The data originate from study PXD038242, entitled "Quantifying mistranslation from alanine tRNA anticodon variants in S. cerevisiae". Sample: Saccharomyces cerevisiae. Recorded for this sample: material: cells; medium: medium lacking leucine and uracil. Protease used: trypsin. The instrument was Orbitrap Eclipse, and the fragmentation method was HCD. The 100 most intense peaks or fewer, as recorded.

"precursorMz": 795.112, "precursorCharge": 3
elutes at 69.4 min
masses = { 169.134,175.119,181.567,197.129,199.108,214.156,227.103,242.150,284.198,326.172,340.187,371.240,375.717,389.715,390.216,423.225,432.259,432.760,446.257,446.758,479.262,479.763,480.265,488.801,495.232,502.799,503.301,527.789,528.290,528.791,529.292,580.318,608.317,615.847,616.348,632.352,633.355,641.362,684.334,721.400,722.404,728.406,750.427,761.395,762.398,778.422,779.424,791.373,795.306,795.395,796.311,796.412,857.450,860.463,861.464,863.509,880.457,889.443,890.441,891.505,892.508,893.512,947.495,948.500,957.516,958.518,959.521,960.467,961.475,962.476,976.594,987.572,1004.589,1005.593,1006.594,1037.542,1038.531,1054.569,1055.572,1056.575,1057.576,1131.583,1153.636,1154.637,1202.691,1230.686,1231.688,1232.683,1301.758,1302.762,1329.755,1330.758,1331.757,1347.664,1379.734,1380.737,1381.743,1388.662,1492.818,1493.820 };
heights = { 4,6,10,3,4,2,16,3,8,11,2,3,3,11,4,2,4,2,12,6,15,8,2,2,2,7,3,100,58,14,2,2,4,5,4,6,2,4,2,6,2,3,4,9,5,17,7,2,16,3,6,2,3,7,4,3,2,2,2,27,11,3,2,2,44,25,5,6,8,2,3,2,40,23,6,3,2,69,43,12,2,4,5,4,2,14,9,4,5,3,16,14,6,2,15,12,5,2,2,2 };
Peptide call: IK(ac)TQQHILPEVPPVENFPVR
How sure: very likely
Also possible: (ac)-IKTQQHILPEVPPVENFPVR (long shot)
Mods: acetylation on K2
Chemical formula: C110H175N29O30
Backbone bonds with an ion: 13 of 19
Protein match: Transcription initiation factor TFIID subunit 14 (TAF14, P35189)
Species: Saccharomyces cerevisiae
Peak annotations (best match): 169.134 [internal VP-CO]; 175.119 [y1]; 197.129 [internal VP]; 199.108 [internal PE-CO]; 227.103 [internal PE]; 284.198 [b2]; 326.172 [internal PEV]; 340.187 [internal LPE]; 371.240 [y3]; 389.715 [b6^2]; 390.216 [b6^2 13C]; 423.225 [internal PEVP]; 446.257 [b7^2]; 446.758 [b7^2 13C]; 479.262 [y8^2]; 479.763 [y8^2 13C]; 480.265 [y8^2 13C2]; 495.232 [internal TQQH]; 502.799 [b8^2]; 503.301 [b8^2 13C]; 527.789 [y9^2]; 528.290 [y9^2 13C]; 528.791 [y9^2 13C2]; 529.292 [y9^2 13C3]; 615.847 [b10^2]; 616.348 [b10^2 13C]; 632.352 [y5]; 633.355 [y5 13C]; 641.362 [b5]; 684.334 [internal PPVENF]; 750.427 [a6]; 761.395 [y6]; 762.398 [y6 13C]; 778.422 [b6]; 779.424 [b6 13C]; 860.463 [y7]; 861.464 [y7 13C]; 863.509 [a7]; 891.505 [b7]; 892.508 [b7 13C]; 893.512 [b7 13C2]; 957.516 [y8]; 958.518 [y8 13C]; 959.521 [y8 13C2]; 976.594 [a8]; 987.572 [b8-NH3]; 1004.589 [b8]; 1005.593 [b8 13C]; 1006.594 [b8 13C2]; 1037.542 [y9-NH3]; 1054.569 [y9]; 1055.572 [y9 13C]; 1056.575 [y9 13C2]; 1057.576 [y9 13C3]; 1153.636 [y10]; 1154.637 [y10 13C]; 1202.691 [a10]; 1230.686 [b10]; 1231.688 [b10 13C]; 1232.683 [b10 13C2]; 1301.758 [a11]; 1302.762 [a11 13C]; 1329.755 [b11]; 1330.758 [b11 13C]; 1331.757 [b11 13C2]; 1379.734 [y12]; 1380.737 [y12 13C]; 1381.743 [y12 13C2]; 1492.818 [y13]; 1493.820 [y13 13C]